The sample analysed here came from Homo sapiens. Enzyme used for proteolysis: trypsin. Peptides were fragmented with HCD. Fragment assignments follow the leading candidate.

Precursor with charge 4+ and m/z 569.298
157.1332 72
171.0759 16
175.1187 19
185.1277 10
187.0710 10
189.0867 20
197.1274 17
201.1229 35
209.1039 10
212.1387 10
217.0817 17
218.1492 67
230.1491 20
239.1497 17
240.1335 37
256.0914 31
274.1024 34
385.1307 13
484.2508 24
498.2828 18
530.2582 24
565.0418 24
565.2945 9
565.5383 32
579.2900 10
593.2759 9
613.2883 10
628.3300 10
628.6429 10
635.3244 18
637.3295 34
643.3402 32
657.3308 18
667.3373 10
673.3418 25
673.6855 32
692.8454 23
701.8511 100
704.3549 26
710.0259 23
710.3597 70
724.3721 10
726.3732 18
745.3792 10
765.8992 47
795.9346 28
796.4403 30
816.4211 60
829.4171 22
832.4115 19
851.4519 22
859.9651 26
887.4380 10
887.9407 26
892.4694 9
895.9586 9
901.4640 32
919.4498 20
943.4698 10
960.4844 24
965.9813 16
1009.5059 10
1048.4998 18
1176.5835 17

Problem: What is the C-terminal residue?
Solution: Lysine, i.e. K.

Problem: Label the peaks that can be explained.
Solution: int. EG = 187.0710, int. SE-CO = 189.0867, y2-NH3 = 201.1229, int. HA = 209.1039, int. TK-H2O = 212.1387, int. SE = 217.0817, y2 = 218.1492, int. TK = 230.1491, b2-H2O = 239.1497, b2-NH3 = 240.1335, int. SEG-H2O = 256.0914, int. SEG = 274.1024, y4 = 484.2508, y8 2+ = 498.2828, b5 = 530.2582, p-NH3 4+ = 565.0418, p-NH3 4+ isotope = 565.2945, y5 = 613.2883, y10-H2O 2+ = 628.3300, y10 2+ = 637.3295, b6 = 643.3402, y17 3+ = 673.3418, y11-H2O 2+ = 692.8454, y11 2+ = 701.8511, b18 3+ = 710.0259, y6 = 726.3732, y12 2+ = 765.8992, y13 2+ = 816.4211, b15-NH3 2+ = 887.4380, y15-H2O 2+ = 892.4694, b15 2+ = 895.9586, y15 2+ = 901.4640, b16 2+ = 960.4844, y16 2+ = 965.9813, y17 2+ = 1009.5059

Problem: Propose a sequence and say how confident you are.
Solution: KQSEGLTKEYDRLLEEHAK
Match confidence: 99%

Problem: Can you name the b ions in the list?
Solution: b5, b6, b15, b16 and b18.

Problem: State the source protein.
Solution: B-cell receptor-associated protein 31 (BCAP31, P51572), residues 214 to 232.

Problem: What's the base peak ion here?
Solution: Assignment for m/z 701.8511: y11 2+, i.e. the last 11 residues (EYDRLLEEHAK), charge 2+.

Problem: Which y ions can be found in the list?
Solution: y2, y4, y5, y6, y8, y10, y11, y12, y13, y15, y16 and y17.